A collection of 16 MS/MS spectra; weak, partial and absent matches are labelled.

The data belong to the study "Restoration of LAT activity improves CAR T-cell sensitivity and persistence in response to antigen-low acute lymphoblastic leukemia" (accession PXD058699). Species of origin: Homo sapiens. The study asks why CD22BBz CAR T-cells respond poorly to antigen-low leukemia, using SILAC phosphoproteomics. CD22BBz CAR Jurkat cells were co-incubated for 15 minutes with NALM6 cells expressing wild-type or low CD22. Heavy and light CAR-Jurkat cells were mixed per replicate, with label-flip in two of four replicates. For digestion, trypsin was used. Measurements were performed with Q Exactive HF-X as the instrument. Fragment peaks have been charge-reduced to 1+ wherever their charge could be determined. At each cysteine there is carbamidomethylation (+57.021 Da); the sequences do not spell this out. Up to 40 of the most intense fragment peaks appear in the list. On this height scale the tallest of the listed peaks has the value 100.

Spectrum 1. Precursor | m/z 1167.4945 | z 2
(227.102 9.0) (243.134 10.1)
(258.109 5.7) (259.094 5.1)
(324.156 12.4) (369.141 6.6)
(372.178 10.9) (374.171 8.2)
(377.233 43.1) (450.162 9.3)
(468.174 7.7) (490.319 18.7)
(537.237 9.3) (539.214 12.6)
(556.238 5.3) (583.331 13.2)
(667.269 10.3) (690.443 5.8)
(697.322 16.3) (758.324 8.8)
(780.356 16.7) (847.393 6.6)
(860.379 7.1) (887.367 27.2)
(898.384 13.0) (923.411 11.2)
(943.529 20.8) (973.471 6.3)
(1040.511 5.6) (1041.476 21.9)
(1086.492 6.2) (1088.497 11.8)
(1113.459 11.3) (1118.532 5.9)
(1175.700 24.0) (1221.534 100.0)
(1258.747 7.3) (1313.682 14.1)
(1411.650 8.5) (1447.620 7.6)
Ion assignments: 898.384 is y7 | 1221.534 is y10 +PPE | 1447.620 is y12 +PE | 243.134 is b2 +IE | 372.178 is b3 +E | 758.324 is b6 +EEQ | 887.367 is b7 +E | 1113.459 is b9 +PE | 324.156 is internal PEP | 374.171 is internal EPF | 537.237 is internal PFEY | 697.322 is internal PPEPFE
Peptide call: IEEEEQEPEPPEPFEYIDD, strong, 90%

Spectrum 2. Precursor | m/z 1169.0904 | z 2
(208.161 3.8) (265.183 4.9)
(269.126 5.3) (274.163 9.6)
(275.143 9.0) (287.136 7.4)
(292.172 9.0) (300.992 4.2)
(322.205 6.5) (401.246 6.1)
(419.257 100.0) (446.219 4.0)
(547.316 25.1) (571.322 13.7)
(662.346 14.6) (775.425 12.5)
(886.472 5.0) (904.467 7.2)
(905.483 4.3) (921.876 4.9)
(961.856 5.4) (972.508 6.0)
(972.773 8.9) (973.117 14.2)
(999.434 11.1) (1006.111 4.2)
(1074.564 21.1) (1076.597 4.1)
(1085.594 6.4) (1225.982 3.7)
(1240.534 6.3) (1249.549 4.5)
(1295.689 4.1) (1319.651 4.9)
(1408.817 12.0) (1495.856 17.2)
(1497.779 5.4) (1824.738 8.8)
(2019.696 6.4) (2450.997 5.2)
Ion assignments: 571.322 is y5 | 972.508 is y9 | 1085.594 is y10 +L | 1408.817 is y13 +PLI | 1495.856 is y14 +S
Peptide call: LSNSSS(ph)SVSPLILSSNLPVNNK, very weak, 15% / LSNS(ph)SSSVSPLILSSNLPVNNK, very weak, 10% / LSNSS(ph)SSVSPLILSSNLPVNNK, very weak, 10% / LSNSSSS(ph)VSPLILSSNLPVNNK, very weak, 10%

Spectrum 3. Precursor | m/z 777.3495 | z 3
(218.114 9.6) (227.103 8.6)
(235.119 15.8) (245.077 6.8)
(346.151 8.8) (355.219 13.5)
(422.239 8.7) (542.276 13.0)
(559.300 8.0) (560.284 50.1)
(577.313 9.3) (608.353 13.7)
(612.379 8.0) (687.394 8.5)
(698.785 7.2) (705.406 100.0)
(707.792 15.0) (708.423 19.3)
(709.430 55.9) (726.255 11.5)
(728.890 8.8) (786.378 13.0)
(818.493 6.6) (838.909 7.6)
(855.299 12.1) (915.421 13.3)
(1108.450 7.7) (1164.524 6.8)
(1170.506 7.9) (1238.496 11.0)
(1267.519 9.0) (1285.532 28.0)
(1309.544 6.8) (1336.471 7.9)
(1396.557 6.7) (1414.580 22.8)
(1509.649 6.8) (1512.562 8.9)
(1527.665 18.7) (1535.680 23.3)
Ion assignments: 608.353 is y5 | 705.406 is y6 +P | 818.493 is y7 +L | 235.119 is b2 +HP | 560.284 is b5 +EPV | 786.378 is b7 +PE | 915.421 is b8 +E | 1512.562 is b13 | 346.151 is b3-H2O | 542.276 is b5-H2O | 1170.506 is b11-H3PO4 | 1285.532 is b12-H3PO4 | 1414.580 is b13-H3PO4 | 707.792 is b13-H3PO4^2 | 1527.665 is b14-H3PO4 | 227.103 is internal PE | 245.077 is internal ED | 422.239 is internal PPQV | 559.300 is internal PPQVH
Peptide call: HPEPVPEEGS(ph)EDELPPQVHK, strong, 90%

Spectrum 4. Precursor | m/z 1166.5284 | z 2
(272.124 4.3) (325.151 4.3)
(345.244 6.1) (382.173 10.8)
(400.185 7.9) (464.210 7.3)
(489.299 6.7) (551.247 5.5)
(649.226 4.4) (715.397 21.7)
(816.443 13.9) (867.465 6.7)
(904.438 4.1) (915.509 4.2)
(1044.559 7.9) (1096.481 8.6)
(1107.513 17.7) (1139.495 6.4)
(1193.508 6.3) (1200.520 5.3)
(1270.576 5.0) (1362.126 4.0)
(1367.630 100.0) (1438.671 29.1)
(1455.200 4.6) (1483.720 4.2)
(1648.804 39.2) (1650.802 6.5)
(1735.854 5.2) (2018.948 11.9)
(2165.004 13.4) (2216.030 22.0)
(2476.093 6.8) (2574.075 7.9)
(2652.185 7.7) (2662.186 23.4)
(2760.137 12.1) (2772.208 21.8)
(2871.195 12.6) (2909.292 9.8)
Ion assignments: 464.210 is y4 | 1107.513 is y10 | 1270.576 is y11 +Y | 1367.630 is y12 +P | 1438.671 is y13 +A | 1648.804 is y15 +PL | 867.465 is b9-H3PO4
Peptide call: QLSS(ph)TSPLAPYPTSQMVSSDR, very weak, 35% / QLS(ph)STSPLAPYPTSQMVSSDR, very weak, 20% / QLSSTS(ph)PLAPYPTSQMVSSDR, very weak, 20% / QLSST(ph)SPLAPYPTSQMVSSDR, very weak, 10%

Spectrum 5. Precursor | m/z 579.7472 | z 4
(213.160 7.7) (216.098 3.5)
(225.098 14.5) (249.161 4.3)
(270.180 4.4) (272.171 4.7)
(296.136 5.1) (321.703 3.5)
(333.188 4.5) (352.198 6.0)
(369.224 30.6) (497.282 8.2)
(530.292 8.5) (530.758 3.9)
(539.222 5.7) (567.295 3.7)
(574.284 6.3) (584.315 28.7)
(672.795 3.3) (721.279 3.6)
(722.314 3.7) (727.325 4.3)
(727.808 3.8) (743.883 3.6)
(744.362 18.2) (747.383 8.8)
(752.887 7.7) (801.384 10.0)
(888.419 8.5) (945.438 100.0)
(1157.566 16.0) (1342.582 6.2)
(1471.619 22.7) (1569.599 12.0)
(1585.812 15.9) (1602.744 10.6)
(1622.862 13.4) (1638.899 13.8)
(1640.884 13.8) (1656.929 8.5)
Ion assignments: 272.171 is y2 +PR | 369.224 is y3 +P | 497.282 is y4 +Q | 584.315 is y5 +S | 747.383 is y6 +Y | 225.098 is b2 +SH | 296.136 is b3 +A | 539.222 is b5 +EN | 1569.599 is b14 | 352.198 is y3-NH3 | 567.295 is y5-NH3 | 1342.582 is b13-H3PO4 | 1471.619 is b14-H3PO4
Peptide call: SHAENPTAS(ph)HVDNEYSQPPR, weak, 60% / SHAENPT(ph)ASHVDNEYSQPPR, very weak, 25%

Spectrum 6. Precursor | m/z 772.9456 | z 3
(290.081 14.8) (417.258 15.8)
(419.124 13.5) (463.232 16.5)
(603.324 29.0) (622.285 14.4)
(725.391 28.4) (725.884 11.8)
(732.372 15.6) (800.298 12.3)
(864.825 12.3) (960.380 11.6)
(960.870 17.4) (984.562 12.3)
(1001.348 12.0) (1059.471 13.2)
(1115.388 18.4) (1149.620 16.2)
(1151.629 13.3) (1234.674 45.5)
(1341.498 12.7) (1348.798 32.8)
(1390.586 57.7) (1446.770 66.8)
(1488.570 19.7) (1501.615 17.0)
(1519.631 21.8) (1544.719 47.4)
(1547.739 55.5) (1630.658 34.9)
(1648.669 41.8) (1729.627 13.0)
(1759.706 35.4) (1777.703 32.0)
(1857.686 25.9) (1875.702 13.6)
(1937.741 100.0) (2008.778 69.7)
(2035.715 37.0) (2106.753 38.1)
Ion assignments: 1001.348 is b9 | 1115.388 is b10 +N | 622.285 is y6-H3PO4
Peptide call: DSTSQHDDDNIS(ph)TTS(ph)GFSSR, very weak, 20% / DSTSQHDDDNIS(ph)TTSGFSS(ph)R, very weak, 10% / DSTSQHDDDNIS(ph)TTSGFS(ph)SR, very weak, 10%

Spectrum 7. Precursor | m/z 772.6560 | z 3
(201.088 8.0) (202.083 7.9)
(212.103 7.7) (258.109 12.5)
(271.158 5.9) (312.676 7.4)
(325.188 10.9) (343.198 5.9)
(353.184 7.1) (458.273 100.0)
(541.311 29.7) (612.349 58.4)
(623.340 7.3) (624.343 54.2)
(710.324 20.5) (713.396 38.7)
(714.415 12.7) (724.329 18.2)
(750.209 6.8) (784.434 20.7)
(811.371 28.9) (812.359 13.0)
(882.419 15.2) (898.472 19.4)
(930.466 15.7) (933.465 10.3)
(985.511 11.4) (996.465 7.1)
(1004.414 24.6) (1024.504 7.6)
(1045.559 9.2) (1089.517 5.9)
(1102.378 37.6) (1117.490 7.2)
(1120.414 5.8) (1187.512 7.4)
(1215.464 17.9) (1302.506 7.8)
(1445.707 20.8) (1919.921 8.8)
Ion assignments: 458.273 is y4 | 710.324 is y6 +AT(ph) | 811.371 is y7 +T | 882.419 is y8 +A | 996.465 is y9 +N | 201.088 is b2 +EA | 258.109 is b3 +G | 1120.414 is b10 | 541.311 is y5-H3PO4 | 271.158 is y5-H3PO4^2 | 612.349 is y6-H3PO4 | 713.396 is y7-H3PO4 | 784.434 is y8-H3PO4 | 898.472 is y9-H3PO4 | 985.511 is y10-H3PO4 | 353.184 is b4-H2O | 1102.378 is b10-H2O | 1215.464 is b11-H2O | 1302.506 is b12-H2O | 202.083 is internal SN
Peptide call: EAGLS(ph)QSHDDLSNATAT(ph)PSVR, weak, 50% / EAGLSQS(ph)HDDLSNATAT(ph)PSVR, weak, 45%

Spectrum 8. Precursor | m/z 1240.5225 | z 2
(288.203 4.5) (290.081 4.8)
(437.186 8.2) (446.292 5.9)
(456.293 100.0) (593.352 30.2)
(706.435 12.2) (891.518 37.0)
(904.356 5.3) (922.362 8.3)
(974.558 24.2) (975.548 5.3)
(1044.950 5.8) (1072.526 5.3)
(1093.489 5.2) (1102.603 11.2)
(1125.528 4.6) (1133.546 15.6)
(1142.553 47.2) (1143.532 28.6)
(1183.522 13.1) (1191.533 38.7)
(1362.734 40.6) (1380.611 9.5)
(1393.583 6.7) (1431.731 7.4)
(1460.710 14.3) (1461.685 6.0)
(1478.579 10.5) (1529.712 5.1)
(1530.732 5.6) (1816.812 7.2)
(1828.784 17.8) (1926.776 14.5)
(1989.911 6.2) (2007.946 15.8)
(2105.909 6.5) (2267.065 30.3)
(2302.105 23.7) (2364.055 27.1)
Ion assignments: 288.203 is y2 +IR | 456.293 is y4 +PA | 593.352 is y5 +H | 706.435 is y6 +L | 891.518 is y8 +GQ | 1072.526 is y9 +T(ph) | 1460.710 is y12 +PYQ | 437.186 is b3 +YLC | 974.558 is y9-H3PO4 | 1102.603 is y10-H3PO4 | 1362.734 is y12-H3PO4 | 1529.712 is y13-H3PO4 | 2105.909 is y18-H3PO4 | 922.362 is b8-H3PO4 | 1926.776 is b16-H3PO4 | 1191.533 is p-H3PO4^2 | 290.081 is internal CE
Peptide call: YLCEGTES(ph)PYQT(ph)GQLHPAIR, strong, 95%

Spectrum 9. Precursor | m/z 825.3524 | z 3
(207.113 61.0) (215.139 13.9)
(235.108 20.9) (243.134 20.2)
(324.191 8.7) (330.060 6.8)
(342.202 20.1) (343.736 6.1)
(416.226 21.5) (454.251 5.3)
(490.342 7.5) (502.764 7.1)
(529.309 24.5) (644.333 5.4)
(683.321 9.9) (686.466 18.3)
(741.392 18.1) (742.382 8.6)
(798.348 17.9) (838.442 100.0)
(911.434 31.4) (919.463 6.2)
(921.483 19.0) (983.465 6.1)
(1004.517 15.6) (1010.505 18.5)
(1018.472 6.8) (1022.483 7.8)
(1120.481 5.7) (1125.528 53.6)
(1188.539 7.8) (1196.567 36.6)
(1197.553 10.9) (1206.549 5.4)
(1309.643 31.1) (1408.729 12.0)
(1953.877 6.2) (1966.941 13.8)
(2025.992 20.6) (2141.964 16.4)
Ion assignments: 416.226 is y4 | 529.309 is y5 +I | 644.333 is y6 +D | 741.392 is y7 +P | 838.442 is y8 +P | 235.108 is b2 +SF | 921.483 is y9-H3PO4 | 1953.877 is y18-H3PO4 | 2141.964 is y20-H3PO4 | 207.113 is a2
Peptide call: SFSTGS(ph)DLGHWVTT(ph)PPDIPGSR, very weak, 30% / SFS(ph)TGSDLGHWVTT(ph)PPDIPGSR, very weak, 25% / SFSTGSDLGHWVT(ph)T(ph)PPDIPGSR, very weak, 15% / SFST(ph)GSDLGHWVTT(ph)PPDIPGSR, very weak, 15%

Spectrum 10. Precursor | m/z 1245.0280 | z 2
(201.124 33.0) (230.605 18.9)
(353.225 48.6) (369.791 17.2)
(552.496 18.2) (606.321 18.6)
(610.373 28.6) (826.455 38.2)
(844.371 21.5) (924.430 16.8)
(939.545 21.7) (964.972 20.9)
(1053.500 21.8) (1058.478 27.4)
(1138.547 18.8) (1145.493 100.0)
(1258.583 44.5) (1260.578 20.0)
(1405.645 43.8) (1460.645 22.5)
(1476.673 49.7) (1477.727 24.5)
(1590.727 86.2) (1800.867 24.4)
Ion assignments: 844.371 is y9 | 1058.478 is y11 +VD | 1145.493 is y12 +S | 1258.583 is y13 +L | 1405.645 is y14 +F | 1476.673 is y15 +A | 1590.727 is y16 +N | 1800.867 is y18 +PI | 201.124 is internal IS
Peptide call: GISS(ph)PS(ph)PINAFLSVDHLGGGGESM, weak, 50% / GIS(ph)S(ph)PSPINAFLSVDHLGGGGESM, very weak, 25% / GIS(ph)SPS(ph)PINAFLSVDHLGGGGESM, very weak, 10%

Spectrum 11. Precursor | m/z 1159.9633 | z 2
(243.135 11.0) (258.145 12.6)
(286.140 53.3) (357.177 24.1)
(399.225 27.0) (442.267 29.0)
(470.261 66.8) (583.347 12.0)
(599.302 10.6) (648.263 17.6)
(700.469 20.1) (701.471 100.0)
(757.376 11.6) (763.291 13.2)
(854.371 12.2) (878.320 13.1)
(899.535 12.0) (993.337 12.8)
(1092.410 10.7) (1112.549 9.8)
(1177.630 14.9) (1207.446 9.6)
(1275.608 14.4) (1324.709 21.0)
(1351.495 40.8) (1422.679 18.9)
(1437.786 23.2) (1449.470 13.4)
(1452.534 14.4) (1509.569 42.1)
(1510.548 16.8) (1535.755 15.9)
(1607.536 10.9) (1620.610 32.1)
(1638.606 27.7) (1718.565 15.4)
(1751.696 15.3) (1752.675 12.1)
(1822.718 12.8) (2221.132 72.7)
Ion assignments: 878.320 is y6 | 243.135 is b2 +IE | 399.225 is b4 +GV | 1822.718 is y16-H3PO4
Peptide call: IEGVGAATS(ph)AELDM(ox)PFY(ph)EDK, very weak, 35% / IEGVGAAT(ph)SAELDM(ox)PFY(ph)EDK, very weak, 20%

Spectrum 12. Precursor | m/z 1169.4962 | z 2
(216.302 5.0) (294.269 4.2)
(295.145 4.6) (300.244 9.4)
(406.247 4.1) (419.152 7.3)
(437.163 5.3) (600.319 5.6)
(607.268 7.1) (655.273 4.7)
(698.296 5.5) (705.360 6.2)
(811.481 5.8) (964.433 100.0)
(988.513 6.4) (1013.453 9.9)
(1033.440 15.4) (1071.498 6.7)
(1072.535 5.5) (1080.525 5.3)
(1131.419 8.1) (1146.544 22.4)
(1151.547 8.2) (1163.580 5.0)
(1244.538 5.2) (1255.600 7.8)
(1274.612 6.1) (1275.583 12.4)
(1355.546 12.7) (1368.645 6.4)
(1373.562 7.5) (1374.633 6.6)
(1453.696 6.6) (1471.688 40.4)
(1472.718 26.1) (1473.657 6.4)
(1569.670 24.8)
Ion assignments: 607.268 is y5 | 964.433 is y8 +PPY | 1131.419 is y9 +S(ph) | 1373.562 is y11 +EI | 1569.670 is y13 +PV | 437.163 is b4 | 655.273 is b6 +FA | 1033.440 is y9-H3PO4 | 1146.544 is y10-H3PO4 | 1275.583 is y11-H3PO4 | 1355.546 is y11-H2O | 1374.633 is y12-H3PO4 | 1471.688 is y13-H3PO4 | 419.152 is b4-H2O | 295.145 is internal FF
Peptide call: DSSFFANPVEIS(ph)PPYCSQGR, strong, 90%

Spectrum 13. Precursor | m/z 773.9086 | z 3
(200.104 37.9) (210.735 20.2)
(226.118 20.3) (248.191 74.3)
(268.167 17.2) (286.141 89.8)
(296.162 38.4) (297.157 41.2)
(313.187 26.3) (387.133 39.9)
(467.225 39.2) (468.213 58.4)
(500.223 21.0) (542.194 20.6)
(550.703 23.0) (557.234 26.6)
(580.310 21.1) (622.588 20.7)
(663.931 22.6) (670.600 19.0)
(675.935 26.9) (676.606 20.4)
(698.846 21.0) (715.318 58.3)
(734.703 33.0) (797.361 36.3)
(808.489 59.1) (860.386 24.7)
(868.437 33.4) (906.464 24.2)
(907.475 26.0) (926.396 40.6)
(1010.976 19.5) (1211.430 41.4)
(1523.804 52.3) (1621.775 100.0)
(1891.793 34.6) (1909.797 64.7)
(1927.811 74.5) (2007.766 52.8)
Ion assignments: nothing assigned
Peptide call: none found

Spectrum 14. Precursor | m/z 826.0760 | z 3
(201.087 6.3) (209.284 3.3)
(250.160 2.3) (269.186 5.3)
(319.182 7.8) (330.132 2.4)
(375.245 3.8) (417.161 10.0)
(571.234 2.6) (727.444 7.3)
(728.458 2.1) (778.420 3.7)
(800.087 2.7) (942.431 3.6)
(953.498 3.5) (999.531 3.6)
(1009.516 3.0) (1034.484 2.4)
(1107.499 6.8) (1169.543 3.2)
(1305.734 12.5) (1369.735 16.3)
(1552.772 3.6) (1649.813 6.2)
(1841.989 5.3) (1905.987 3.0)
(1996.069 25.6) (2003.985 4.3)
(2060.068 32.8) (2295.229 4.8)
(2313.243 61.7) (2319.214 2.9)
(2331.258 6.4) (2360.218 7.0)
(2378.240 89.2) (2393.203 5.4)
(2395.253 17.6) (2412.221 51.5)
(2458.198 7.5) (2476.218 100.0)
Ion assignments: nothing assigned
Peptide call: none found

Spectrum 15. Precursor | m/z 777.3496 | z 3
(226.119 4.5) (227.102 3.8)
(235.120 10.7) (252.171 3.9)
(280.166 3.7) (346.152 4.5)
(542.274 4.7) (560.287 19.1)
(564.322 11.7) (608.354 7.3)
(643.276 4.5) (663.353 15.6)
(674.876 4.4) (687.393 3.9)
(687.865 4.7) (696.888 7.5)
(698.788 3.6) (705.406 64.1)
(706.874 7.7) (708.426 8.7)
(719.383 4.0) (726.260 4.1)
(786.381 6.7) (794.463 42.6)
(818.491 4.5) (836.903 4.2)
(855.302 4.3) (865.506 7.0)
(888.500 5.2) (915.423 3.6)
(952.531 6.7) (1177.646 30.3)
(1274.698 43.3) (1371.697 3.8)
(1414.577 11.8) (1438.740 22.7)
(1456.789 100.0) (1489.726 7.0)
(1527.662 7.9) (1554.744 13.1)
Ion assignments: 608.354 is y5 | 705.406 is y6 +P | 818.491 is y7 +L | 235.120 is b2 +HP | 560.287 is b5 +EPV | 786.381 is b7 +PE | 915.423 is b8 +E | 836.903 is y15-H3PO4^2 | 346.152 is b3-H2O | 542.274 is b5-H2O | 643.276 is b12-H3PO4^2 | 1414.577 is b13-H3PO4 | 1527.662 is b14-H3PO4
Peptide call: HPEPVPEEGS(ph)EDELPPQVHK, strong, 90%

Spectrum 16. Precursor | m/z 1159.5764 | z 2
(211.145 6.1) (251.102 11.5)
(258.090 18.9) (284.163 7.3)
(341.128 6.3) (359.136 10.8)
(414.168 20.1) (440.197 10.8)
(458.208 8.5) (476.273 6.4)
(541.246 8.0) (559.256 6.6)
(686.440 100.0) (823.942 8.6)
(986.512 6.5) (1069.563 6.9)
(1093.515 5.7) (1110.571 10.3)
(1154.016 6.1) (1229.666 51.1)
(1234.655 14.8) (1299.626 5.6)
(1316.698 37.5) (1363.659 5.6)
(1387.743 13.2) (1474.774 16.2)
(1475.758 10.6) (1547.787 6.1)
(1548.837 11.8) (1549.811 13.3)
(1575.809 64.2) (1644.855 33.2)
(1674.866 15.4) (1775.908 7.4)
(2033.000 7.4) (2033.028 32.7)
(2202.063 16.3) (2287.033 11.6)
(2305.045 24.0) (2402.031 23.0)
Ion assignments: 476.273 is y4 | 1229.666 is y11 | 1316.698 is y12 +S | 1387.743 is y13 +A | 1474.774 is y14 +S | 1575.809 is y15 +T | 1674.866 is y16 +V | 1775.908 is y17 +T | 2033.000 is y19 +PC | 1299.626 is b13 | 341.128 is internal PCT-H2O | 359.136 is internal PCT | 458.208 is internal VPCT | 559.256 is internal PCTVT
Peptide call: GEVPCTVTSASPLEEATLSELK, strong, 90%